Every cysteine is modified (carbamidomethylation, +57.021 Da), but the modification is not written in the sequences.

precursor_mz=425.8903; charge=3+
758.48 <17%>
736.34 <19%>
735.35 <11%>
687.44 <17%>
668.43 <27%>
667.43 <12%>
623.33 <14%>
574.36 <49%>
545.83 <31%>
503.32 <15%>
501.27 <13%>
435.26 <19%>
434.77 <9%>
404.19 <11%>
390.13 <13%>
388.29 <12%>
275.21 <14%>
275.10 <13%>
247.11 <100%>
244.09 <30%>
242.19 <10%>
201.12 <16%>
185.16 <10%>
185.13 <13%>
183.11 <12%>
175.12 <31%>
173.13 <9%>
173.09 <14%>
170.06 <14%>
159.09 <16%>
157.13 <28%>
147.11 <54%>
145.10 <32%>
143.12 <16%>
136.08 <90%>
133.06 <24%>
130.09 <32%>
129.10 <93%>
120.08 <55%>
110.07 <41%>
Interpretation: (-18.01)-EYDQALADLKK
Probability correct: 50%
Observed mass: 1274.649 Da
Peak assignments:
129.10,y(1)-H2O
130.09,y(1)-NH3
136.08,Imm-Y
147.11,y(1)
157.13,AL-CO internal
185.13,AL internal
242.19,LK internal
244.09,DQ internal
247.11,a(2)
275.10,b(2)
275.21,y(2)
388.29,y(3)
390.13,b(3)
434.77,y(8)-H2O^2+
435.26,y(8)-NH3^2+
503.32,y(4)
574.36,y(5)
687.44,y(6)
758.48,y(7)

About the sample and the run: Species listed for the study: Homo sapiens and Mus musculus. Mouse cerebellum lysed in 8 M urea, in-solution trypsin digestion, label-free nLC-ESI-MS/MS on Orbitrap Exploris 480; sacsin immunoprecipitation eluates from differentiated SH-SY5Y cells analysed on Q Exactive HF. Conditions of this sample: strain: C57BL/6; material: cerebellum; genotype: wild type; extract: whole tissue lysate (8 M urea); method: Orbitrap Exploris 480. For digestion, trypsin was used. Ion dissociation was performed by HCD.